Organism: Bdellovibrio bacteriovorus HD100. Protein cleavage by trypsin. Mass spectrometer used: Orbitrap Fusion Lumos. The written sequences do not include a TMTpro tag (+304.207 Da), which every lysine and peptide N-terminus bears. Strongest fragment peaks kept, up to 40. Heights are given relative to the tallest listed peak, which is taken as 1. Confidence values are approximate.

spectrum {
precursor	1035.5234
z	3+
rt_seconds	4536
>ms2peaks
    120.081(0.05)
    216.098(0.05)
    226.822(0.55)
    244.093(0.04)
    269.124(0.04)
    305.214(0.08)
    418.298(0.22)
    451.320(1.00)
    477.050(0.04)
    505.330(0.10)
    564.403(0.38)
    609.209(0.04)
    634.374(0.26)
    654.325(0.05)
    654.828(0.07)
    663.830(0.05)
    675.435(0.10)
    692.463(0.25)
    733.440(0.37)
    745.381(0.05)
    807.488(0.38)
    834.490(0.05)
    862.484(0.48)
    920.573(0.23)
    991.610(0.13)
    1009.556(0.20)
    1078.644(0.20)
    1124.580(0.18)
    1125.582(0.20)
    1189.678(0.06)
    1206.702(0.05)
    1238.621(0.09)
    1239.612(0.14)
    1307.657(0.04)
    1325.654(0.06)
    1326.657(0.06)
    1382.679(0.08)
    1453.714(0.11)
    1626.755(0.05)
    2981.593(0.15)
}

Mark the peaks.
451.320 [y1], 564.403 [y2], 692.463 [y3], 807.488 [y4], 920.573 [y5], 991.610 [y6], 1078.644 [y7], 1206.702 [y8], 418.298 [b1], 505.330 [b2], 634.374 [b3], 733.440 [b4], 862.484 [b5], 1009.556 [b6], 1124.580 [b7], 1238.621 [b8], 1325.654 [b9], 1382.679 [b10], 1453.714 [b11], 675.435 [y3-NH3], 1189.678 [y8-NH3], 834.490 [a5], 216.098 [internal-QS], 244.093 [internal-DQ], 120.081 [F immonium], 305.214 [whole tag], 1125.582 [b7 13C], 1326.657 [b9 13C]

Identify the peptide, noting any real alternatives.
ISEVEFDNSGAGDDGTQSALDQIK - confident

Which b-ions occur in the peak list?
b1, b2, b3, b4, b5, b6, b7, b8, b9, b10 and b11.

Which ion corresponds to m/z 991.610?
Peak m/z 991.610 -> y6: the last 6 residues (ALDQIK), charge 1+.

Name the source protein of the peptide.
Signal transduction protein (Bd1971, Q6MLN6), residues 122 to 145.

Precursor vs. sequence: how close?
Compared with the calculated m/z (1035.5220), the error amounts to +1.3 ppm.